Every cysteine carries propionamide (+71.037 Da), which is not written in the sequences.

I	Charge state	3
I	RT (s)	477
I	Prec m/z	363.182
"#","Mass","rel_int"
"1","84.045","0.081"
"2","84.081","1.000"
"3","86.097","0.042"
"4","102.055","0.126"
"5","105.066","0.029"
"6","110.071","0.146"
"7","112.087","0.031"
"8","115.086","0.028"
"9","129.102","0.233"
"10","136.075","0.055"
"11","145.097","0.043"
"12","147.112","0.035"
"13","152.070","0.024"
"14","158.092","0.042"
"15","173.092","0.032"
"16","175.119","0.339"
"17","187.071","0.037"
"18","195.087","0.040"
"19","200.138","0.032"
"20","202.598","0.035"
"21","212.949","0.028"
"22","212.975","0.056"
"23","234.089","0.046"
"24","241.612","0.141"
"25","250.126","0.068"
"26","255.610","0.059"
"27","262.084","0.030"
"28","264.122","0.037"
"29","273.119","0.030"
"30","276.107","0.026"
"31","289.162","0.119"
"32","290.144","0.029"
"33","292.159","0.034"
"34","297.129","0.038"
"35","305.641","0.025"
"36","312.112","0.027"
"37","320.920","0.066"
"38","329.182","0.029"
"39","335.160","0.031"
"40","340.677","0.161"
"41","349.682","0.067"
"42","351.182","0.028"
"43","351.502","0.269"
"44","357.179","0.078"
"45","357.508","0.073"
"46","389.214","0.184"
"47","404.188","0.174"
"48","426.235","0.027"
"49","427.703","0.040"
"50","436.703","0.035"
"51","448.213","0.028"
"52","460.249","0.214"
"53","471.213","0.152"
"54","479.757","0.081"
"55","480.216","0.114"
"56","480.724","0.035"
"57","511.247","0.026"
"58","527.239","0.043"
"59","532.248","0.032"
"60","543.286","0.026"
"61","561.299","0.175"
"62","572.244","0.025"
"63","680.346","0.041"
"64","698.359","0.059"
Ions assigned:
| m/z | ion |
|---|---|
| 175.119 | y1 |
| 290.144 | y2 |
| 389.214 | y3 |
| 460.249 | y4 |
| 561.299 | y5 |
| 698.359 | y6 |
| 349.682 | y6^2 |
| 436.703 | y7^2 |
| 480.216 | y8^2 |
| 527.239 | b4 |
| 264.122 | b4^2 |
| 158.092 | y1-NH3 |
| 273.119 | y2-NH3 |
| 543.286 | y5-H2O |
| 680.346 | y6-H2O |
| 340.677 | y6-H2O^2 |
| 427.703 | y7-H2O^2 |
| 471.213 | y8-H2O^2 |
| 255.610 | b4-NH3^2 |
| 305.641 | b5-H2O^2 |
| 448.213 | b8-H2O^2 |
| 357.179 | parent-H2O^3 |
| 357.508 | parent-NH3^3 |
| 84.081 | imm(K-NH3) |
| 110.071 | imm(H) |
| 112.087 | imm(R-NH3) |
Potential peptides:
* KSCHTAVDR (prob. 99%)
Modified residues: only the fixed ones
Calculated monoisotopic mass: 1086.5240 Da
Explained intensity: 58%
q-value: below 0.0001
Stretches of unproven order: none

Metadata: Derived from Bos taurus. Proteolytic enzyme: trypsin. Acquisition instrument: Q Exactive HF.